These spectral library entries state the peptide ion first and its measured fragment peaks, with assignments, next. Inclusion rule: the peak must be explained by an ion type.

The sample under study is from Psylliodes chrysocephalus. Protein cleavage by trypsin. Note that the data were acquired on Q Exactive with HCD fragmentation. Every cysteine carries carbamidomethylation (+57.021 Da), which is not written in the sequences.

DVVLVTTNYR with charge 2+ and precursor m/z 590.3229
86.097 100 immonium L/I
136.076 25 immonium Y
173.128 40 int VT-28
175.119 21 y(1)
185.165 22 int VL-28
187.108 51 a(2)
201.123 33 int VT
213.160 20 int VL
215.103 78 b(2)
314.170 68 b(3)
427.255 16 b(4)
452.220 6 y(3)
553.271 13 y(4)
654.321 54 y(5)
753.389 59 y(6)
866.473 46 y(7)
965.539 15 y(8)
Conf.: 0.99

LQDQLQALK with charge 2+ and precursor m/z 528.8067
84.081 7 immonium K-17
86.097 100 immonium L/I
101.071 6 immonium Q
129.102 18 y(1)-18
130.086 9 y(1)-17
147.113 18 y(1)
214.155 4 a(2)
225.124 19 b(2)-17
242.150 30 b(2)
244.093 11 int QD
260.197 9 y(2)
331.233 14 y(3)
357.174 9 b(3)
442.264 6 y(4)-17
459.289 11 y(4)
463.258 16 y(8)-18^2
468.207 5 b(4)-17
472.261 4 y(8)^2
485.232 6 b(4)
520.289 5 p-17^2
572.378 8 y(5)
700.442 7 y(6)
815.462 47 y(7)
926.497 10 y(8)-17
943.508 6 y(8)
Conf.: 0.99

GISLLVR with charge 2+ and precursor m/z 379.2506
72.081 15 immonium V
86.097 86 immonium L/I
143.118 100 a(2)
171.113 23 b(2)
173.129 14 int IS-28
175.119 20 y(1)
199.180 7 int LL-28
201.124 7 int IS
227.175 4 int LL
240.134 1 b(3)-18
258.145 3 b(3)
274.187 6 y(2)
314.206 3 int ISL
370.245 6 p-18^2
387.271 16 y(3)
500.354 7 y(4)
587.387 38 y(5)
Conf.: 0.95